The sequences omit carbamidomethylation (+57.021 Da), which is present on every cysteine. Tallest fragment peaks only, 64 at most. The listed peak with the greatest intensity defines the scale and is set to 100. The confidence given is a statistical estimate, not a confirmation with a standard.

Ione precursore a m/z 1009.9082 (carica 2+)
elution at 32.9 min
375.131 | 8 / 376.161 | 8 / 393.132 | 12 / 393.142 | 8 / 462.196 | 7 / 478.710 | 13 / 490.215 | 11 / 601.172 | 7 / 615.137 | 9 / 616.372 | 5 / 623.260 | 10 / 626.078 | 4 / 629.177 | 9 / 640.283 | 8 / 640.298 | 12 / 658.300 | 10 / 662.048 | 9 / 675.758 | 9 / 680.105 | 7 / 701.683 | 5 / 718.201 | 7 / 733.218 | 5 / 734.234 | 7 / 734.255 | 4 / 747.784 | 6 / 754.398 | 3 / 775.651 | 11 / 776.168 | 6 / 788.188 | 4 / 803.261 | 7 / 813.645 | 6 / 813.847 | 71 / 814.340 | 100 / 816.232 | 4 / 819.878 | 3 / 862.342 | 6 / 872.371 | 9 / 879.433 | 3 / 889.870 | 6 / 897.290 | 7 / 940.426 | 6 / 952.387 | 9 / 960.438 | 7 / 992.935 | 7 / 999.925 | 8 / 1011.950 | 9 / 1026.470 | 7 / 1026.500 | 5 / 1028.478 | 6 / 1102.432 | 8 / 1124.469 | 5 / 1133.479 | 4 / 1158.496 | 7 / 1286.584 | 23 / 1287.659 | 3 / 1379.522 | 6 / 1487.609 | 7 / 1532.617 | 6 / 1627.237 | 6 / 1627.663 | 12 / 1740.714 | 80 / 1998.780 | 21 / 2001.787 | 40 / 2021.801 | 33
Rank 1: DYNPY[+79.9663]PYSDAINTYDK 90%
Modifications: phosphorylation on Y5; Formula: C88H120N19O34P; Monoisotopic mass: 2017.7983 Da; Explained intensity: 33%; Backbone bonds with an ion: 6 of 15; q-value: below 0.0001; Precursor neutral mass: 2017.802 Da
Annotation:
375.131,b3-H2O
393.142,b3
623.260,y5-NH3
640.298,y5
733.218,b5
803.261,int PY[+79.9663]PYSD
813.847,y13++
862.342,y14-NH3++
952.387,y15++
1026.470,y9
1286.584,y11
1379.522,b11
1740.714,y14

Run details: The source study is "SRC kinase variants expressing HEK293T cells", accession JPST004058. Taxon: Homo sapiens. Recorded for this sample: strain: HEK293T; material: cell lysate; extract: TiO2 phosphopeptide enrichment. Proteins were proteolysed with trypsin.